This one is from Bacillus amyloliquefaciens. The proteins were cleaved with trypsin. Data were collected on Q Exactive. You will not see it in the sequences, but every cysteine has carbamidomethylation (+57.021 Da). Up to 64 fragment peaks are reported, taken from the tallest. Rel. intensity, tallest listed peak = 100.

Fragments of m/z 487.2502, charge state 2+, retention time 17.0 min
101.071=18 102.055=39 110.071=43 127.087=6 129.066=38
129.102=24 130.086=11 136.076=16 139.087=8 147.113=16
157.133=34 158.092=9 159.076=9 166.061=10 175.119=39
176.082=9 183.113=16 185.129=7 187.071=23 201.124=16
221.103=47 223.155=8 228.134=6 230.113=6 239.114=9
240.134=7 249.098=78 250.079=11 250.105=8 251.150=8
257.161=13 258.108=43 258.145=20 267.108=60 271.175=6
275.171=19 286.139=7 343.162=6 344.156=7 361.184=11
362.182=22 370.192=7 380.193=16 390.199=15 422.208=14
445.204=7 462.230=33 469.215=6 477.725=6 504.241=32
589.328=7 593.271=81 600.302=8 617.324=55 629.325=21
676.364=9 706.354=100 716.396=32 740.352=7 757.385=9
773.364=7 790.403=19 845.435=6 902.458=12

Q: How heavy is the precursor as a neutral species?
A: By the relation M = (m/z − 1.00728) × 2, M is 972.486 Da.

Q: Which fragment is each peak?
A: a2 (101.071) | imm. E (102.055) | b2 (129.066) | y1-H2O (129.102) | y1-NH3 (130.086) | y1 (147.113) | a3 (230.113) | y2-H2O (257.161) | b3 (258.108) | y2-NH3 (258.145) | y2 (275.171) | GEV internal (286.139) | LND internal (343.162) | y3 (390.199) | y4 (504.241) | y5-NH3 (600.302) | y5 (617.324) | y6 (716.396) | y7 (845.435) | y8 (902.458)

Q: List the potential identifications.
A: AGEVLNDQK [0.99]

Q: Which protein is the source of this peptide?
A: Aldo/keto reductase (PV946_16955, A0AAP3YHS9), residues 196 to 204 (other genes whose proteins hold it: 1).

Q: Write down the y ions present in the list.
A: y1, y2, y3, y4, y5, y6, y7 and y8.

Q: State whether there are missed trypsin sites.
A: Missed cleavages: none.